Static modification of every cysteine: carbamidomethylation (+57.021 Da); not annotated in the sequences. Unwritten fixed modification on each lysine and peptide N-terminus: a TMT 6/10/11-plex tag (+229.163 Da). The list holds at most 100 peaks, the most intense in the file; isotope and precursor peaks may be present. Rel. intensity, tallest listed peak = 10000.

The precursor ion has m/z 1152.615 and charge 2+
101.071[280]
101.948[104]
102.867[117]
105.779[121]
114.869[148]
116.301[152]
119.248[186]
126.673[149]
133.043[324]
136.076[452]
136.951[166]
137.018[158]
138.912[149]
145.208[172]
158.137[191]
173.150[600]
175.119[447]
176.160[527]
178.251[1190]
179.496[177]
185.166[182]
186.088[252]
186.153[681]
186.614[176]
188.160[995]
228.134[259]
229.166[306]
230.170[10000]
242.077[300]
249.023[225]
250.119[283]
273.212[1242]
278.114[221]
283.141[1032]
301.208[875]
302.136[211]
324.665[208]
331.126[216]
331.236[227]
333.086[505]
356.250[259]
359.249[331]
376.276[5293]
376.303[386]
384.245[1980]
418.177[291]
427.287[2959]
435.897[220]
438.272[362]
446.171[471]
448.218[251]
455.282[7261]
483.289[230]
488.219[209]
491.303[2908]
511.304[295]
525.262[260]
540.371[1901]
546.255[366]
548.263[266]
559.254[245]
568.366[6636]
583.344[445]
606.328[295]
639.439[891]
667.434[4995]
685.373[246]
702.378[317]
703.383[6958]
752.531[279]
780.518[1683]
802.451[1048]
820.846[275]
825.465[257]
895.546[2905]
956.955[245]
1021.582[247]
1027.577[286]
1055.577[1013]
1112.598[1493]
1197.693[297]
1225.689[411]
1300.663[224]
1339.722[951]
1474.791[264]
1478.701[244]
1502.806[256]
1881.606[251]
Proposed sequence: PGAIVIDCGINYVPDDK - confident
Modifications: only the fixed ones | Molecular formula: C97[13C]8H168N22[15N]2O31S | Share of listed intensity explained: 78% | From protein: C-1-tetrahydrofolate synthase, cytoplasmic (MTHFD1, P11586) | Observed mass: 2303.215 Da
Peaks accounted for: imm. C(cam) at 133.043, imm. Y at 136.076, internal-IN at 228.134, intact tag at 230.170, internal-NY-CO at 250.119, internal-NY at 278.114, internal-DCG at 333.086, a2 at 356.250, y1-NH3 at 359.249, y1 at 376.276, b2 at 384.245, a3 at 427.287, internal-IDCG at 446.171, internal-GINY at 448.218, b3 at 455.282, internal-VIDC at 488.219, y2 at 491.303, a4 at 540.371, b4 at 568.366, y3 at 606.328, a5 at 639.439, b5 at 667.434, y4-H2O at 685.373, y4 at 703.383, b6 at 780.518, y5 at 802.451, b7 at 895.546, a8 at 1027.577, b8 at 1055.577, b9 at 1112.598, a10 at 1197.693, b10 at 1225.689, b11 at 1339.722

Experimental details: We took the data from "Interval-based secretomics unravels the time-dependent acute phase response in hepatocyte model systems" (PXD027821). The sample was taken from Homo sapiens. Secretomes dried, processed by SP3, digested with trypsin/LysC, TMT-labelled, pooled, high-pH reversed-phase fractionated into 8 fractions; nanoLC C18 50 cm, DDA on Q Exactive Plus or Orbitrap Fusion Lumos. Experimental condition: material: secretome (cell culture supernatant). Enzymatic digestion was performed using trypsin.